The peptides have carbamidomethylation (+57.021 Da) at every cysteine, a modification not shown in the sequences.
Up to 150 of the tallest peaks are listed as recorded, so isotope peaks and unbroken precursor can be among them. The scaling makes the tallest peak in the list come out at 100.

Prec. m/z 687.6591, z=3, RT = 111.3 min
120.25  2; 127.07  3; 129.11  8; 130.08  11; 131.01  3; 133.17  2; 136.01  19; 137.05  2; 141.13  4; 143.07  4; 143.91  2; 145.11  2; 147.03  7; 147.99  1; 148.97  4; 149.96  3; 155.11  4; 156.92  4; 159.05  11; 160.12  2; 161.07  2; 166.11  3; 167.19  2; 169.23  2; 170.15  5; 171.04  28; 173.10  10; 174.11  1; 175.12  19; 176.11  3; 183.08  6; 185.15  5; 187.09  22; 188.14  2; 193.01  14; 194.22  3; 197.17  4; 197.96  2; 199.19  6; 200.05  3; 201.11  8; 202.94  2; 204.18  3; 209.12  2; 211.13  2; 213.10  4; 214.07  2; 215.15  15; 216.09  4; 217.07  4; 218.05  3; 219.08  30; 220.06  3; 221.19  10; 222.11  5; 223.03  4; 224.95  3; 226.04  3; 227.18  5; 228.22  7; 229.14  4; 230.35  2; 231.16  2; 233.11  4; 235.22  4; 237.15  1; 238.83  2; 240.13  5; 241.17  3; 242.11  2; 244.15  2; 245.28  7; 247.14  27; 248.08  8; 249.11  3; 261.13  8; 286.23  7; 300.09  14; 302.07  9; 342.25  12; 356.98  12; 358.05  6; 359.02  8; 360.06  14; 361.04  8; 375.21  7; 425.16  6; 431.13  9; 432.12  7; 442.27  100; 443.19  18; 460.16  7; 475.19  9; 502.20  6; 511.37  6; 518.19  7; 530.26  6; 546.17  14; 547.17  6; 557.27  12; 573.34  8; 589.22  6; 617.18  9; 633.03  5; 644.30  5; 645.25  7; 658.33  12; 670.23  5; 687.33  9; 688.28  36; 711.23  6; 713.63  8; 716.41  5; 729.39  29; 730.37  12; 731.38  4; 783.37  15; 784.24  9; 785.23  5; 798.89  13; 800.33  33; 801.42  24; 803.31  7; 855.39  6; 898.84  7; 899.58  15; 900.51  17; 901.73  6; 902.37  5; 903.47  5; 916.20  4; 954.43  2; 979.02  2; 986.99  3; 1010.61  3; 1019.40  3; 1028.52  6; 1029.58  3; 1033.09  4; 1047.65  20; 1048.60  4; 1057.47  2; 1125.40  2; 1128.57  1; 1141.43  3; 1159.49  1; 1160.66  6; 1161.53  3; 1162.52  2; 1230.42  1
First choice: DMLDAVADAMEVAATDPAVR
Confidence: very high, 99%
Chemical formula: C85H141N23O32S2 | Mass error: +0.0 ppm | Bonds covered: 16 of 19 | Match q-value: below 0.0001 | Organism: Mycolicibacterium smegmatis | Residues whose order the peaks leave open: D1-M2, D8-A9, A18-V19
Labelled peaks:
m/z 173.10: y3(2+)
m/z 175.12: y1
m/z 219.08: a2
m/z 247.14: b2
m/z 360.06: b3
m/z 442.27: y4
m/z 443.19: y4+i
m/z 475.19: b4
m/z 546.17: b5
m/z 547.17: b5+i
m/z 557.27: y5
m/z 645.25: b6
m/z 658.33: y6
m/z 716.41: b7
m/z 729.39: y7
m/z 730.37: y7+i
m/z 783.37: y8-NH3
m/z 784.24: y8-NH3+i
m/z 800.33: y8
m/z 899.58: y9
m/z 902.37: b9
m/z 1028.52: y10
m/z 1029.58: y10+i

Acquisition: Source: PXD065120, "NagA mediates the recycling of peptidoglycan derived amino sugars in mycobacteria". Organism: Mycolicibacterium smegmatis. Experimental condition: material: whole cells; medium: Middlebrook 7H9; time: mid-exponential phase (OD600 0.8); genotype: nagA deletion mutant. Protein cleavage by trypsin. Acquired on Orbitrap Fusion. Low-resolution MS/MS; allow 0.5 m/z on fragment masses.